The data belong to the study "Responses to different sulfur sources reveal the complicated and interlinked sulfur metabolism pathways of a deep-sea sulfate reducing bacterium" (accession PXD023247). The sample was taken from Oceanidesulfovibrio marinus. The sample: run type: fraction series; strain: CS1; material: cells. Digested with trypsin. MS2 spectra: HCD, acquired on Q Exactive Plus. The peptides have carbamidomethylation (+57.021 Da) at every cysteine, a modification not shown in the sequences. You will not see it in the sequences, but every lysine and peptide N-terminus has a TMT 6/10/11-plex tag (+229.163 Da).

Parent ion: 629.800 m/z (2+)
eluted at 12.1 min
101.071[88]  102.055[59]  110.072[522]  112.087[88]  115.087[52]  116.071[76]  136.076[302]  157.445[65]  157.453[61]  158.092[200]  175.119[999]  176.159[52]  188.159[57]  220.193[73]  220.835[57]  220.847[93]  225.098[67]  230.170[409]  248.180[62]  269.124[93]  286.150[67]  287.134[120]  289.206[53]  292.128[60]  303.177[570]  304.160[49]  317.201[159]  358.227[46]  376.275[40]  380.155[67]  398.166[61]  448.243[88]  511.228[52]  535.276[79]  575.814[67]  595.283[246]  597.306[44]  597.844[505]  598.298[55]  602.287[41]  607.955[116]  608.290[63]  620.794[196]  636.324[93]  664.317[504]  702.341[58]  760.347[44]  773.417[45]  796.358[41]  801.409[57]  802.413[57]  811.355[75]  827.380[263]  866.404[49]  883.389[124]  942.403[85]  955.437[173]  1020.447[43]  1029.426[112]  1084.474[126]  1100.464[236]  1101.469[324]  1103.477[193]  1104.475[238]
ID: SMSEYQER
Match confidence: high, 99%
Mods: only the fixed ones
Calculated mass: 1257.5862 Da
Intensity explained: 49%
Source protein: Type VI secretion system ATPase TssH (clpV, A0A6P1ZHG3)
Protein positions: 662-669
Cleavage: one end was not made by the enzyme
Order not shown by the fragments: none
Fragment annotation: imm. Q (101.07); imm. E (102.06); imm. R-17 (112.09); imm. Y (136.08); y1-17 (158.09); y1 (175.12); whole tag (230.17); y2-18 (286.15); y2-17 (287.13); a1 (289.21); YQ internal (292.13); y2 (304.16); b1 (317.20); b2 (448.24); b3 (535.28); y4 (595.28); p-18^2 (620.79); a4 (636.32); b4 (664.32); y6 (811.36); b5 (827.38); y7 (942.40); b6 (955.44); b7 (1084.47)